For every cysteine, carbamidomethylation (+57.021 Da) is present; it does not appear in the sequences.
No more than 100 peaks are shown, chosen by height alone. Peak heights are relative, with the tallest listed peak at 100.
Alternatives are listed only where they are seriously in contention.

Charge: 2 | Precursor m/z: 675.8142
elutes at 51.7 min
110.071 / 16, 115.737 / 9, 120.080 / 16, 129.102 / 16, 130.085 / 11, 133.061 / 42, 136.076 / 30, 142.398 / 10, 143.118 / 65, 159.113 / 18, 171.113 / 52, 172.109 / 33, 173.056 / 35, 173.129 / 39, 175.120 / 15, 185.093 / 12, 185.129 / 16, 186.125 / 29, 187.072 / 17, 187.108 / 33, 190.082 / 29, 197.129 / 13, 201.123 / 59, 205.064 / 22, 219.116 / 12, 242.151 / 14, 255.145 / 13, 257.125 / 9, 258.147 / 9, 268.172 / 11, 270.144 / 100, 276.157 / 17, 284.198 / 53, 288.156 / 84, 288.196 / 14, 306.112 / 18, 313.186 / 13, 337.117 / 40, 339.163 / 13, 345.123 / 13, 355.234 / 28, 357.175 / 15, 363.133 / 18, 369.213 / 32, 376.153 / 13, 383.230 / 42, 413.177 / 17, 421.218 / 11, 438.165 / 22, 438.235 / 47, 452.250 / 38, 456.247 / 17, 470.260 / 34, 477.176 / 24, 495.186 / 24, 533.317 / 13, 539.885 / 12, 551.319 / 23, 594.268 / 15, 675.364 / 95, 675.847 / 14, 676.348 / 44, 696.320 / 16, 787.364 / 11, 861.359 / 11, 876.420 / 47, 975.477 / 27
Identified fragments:
133.061	y1
190.082	y2
337.117	y3
438.165	y4
495.186	y5
171.113	b2
284.198	b3
355.234	b4
173.056	y2-NH3
477.176	y5-H2O
861.359	y9-CH4SO
143.118	a2
306.112	int(GTM(ox))
363.133	int(GTM(ox)G)
Proposed sequence: GILAADESVGTM(ox)GN (0.98)
PTMs: oxidation on M12 | Error: +0.4 ppm | Protein match: Fructose-bisphosphate aldolase B (ALDOB, P05062) | Taxon: Homo sapiens | Neutral mass: 1349.614 Da

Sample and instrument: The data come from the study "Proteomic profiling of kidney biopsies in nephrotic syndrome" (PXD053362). Species: Homo sapiens. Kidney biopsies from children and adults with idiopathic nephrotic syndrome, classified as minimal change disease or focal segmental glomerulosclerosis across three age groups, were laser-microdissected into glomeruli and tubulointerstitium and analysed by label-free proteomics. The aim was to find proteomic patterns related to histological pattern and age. Sample conditions: material: laser-microdissected kidney biopsy tissue (FFPE); clinical group: idiopathic nephrotic syndrome. The digest was prepared with trypsin. Mass spectrometer: Orbitrap Exploris 480. Fragmentation method: HCD.